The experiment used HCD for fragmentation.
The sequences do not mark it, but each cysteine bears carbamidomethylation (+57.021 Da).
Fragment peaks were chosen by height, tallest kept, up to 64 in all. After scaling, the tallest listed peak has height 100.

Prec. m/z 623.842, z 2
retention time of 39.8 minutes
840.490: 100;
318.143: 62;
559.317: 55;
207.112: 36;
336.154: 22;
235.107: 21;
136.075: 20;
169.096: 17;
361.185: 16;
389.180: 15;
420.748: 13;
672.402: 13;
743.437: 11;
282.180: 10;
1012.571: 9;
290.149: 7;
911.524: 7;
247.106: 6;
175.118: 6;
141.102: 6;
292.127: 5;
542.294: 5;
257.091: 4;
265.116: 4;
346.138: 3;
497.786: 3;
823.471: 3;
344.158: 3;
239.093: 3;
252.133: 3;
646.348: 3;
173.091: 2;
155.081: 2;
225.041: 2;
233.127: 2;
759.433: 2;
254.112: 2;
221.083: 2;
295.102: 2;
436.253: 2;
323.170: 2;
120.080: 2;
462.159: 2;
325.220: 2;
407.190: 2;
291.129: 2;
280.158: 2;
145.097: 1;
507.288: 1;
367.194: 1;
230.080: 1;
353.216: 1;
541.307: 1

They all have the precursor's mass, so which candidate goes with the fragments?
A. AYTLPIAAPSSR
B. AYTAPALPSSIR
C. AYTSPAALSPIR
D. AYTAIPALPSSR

AYTAPALPSSIR, listed as B.

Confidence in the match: 99%
Peak assignments:
immonium Y: 136.075
internal-AP-CO: 141.102
internal-TA-CO: 145.097
internal-TA-H2O: 155.081
internal-AP: 169.096
internal-TA: 173.091
y1: 175.118
a2: 207.112
b2: 235.107
internal-YT-H2O: 247.106
internal-YT: 265.116
internal-PAL: 282.180
b3-H2O: 318.143
b3: 336.154
internal-APAL: 353.216
b4-H2O: 389.180
b4: 407.190
y8 2+: 420.748
y10-H2O 2+: 497.786
y5-H2O: 541.307
y5-NH3: 542.294
y5: 559.317
y6: 672.402
y7: 743.437
y8: 840.490
y9: 911.524
y10: 1012.571